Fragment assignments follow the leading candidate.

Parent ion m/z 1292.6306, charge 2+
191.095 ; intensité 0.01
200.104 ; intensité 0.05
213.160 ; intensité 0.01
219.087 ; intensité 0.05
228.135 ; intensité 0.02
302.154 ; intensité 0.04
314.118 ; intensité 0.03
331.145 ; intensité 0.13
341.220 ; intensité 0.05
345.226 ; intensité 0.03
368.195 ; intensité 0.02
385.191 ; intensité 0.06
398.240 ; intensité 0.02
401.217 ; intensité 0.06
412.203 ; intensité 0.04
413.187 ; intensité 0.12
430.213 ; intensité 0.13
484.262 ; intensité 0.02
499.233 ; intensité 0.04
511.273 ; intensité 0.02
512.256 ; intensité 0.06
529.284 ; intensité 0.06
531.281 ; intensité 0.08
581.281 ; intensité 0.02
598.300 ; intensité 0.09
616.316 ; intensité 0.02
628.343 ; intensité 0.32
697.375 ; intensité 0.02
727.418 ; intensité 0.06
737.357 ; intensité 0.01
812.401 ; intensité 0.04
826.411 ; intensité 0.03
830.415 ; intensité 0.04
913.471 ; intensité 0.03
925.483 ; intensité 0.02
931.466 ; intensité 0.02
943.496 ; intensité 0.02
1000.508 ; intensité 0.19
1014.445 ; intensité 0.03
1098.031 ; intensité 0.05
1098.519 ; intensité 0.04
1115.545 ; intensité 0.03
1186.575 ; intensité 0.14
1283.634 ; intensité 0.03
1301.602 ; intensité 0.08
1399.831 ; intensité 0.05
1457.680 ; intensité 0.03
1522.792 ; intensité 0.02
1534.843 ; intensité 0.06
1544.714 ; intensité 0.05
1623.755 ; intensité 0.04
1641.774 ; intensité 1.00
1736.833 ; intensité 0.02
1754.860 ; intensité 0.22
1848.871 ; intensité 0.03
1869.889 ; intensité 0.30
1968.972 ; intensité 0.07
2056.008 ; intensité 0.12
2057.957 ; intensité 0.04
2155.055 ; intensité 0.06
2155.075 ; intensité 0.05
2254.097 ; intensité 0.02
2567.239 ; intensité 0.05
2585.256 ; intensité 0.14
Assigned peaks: 345.23 -> y3 +AVR | 628.34 -> y6 +PGE | 727.42 -> y7 +V | 913.47 -> y9 +GE | 1000.51 -> y10 +S | 1115.55 -> y11 +D | 1186.58 -> y12 +A | 1301.60 -> y13 +D | 1457.68 -> y15 +GV | 1544.71 -> y16 +S | 1641.77 -> y17 +P | 1754.86 -> y18 +L | 1869.89 -> y19 +D | 1968.97 -> y20 +V | 2056.01 -> y21 +S | 2155.06 -> y22 +V | 200.10 -> b2 +QA | 331.15 -> b3 +M | 430.21 -> b4 +V | 529.28 -> b5 +V | 616.32 -> b6 +S | 830.42 -> b8 +VD | 943.50 -> b9 +L | 1098.52 -> y11-17 | 1623.76 -> y17-18 | 1736.83 -> y18-18 | 314.12 -> b3-17 | 412.20 -> b4-18 | 413.19 -> b4-17 | 511.27 -> b5-18 | 512.26 -> b5-17 | 598.30 -> b6-18 | 697.38 -> b7-18 | 812.40 -> b8-18 | 925.48 -> b9-18 | 1283.63 -> precursor-18^2+ | 302.15 -> internal AMV
Likeliest peptide: QAMVVSVDLPSGVDADSGEVPGEAVR (firm)
Mods: none
Theoretical neutral mass: 2583.2486 Da
Precursor mass error: -0.8 ppm
Cleavages seen: 18 of 25
Source protein: Bifunctional NAD(P)H-hydrate repair enzyme (nnr, A0ABY3Z4M9)
Observed mass: 2583.247 Da
Residues the ladder does not order: Q1-A2, G12-V13, G18-E19, P21-E23, A24-R26

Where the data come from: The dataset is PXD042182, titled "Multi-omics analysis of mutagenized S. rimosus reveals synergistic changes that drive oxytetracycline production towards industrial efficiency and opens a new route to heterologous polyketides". This sample is of Streptomyces rimosus subsp. rimosus origin. Sample details: material: cells. Enzyme: trypsin. Instrument used: Q Exactive HF. Fragments with a clear isotope pattern were recalculated as singly charged ions.